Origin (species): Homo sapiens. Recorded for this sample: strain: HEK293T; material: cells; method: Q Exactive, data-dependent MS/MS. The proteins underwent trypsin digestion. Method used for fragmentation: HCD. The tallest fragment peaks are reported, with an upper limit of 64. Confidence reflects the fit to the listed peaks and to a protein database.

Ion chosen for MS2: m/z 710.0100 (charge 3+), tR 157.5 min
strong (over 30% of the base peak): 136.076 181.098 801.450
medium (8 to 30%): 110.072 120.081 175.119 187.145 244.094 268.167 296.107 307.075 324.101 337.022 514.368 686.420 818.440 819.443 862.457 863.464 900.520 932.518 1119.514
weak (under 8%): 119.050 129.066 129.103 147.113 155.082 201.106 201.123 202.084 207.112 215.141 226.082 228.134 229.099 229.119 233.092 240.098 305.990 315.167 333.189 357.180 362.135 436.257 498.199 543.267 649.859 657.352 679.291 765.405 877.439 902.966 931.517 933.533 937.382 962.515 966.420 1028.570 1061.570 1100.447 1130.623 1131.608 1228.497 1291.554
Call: YC[Carbamidomethyl]ESFREQQVDGDLLLR [0.90]
PTMs: carbamidomethylation on C2
Error: +1.3 ppm
Bond coverage: 7 of 16
Order taken from the database: Y1-C2, E3-Q8, G12-D13
Assignments:
- y1 +R, 175.119
- y4 +LLL, 514.368
- y6 +GD, 686.420
- y7 +D, 801.450
- y8 +V, 900.520
- y9 +Q, 1028.570
- y15 2+, 902.966
- b2 +YC[Carbamidomethyl], 324.101
- b8, 1100.447
- b9 +Q, 1228.497
- a2, 296.107
- internal-DL-CO, 201.123
- internal-QV, 228.134
- internal-DL, 229.119
- imm. F, 120.081
- imm. Y, 136.076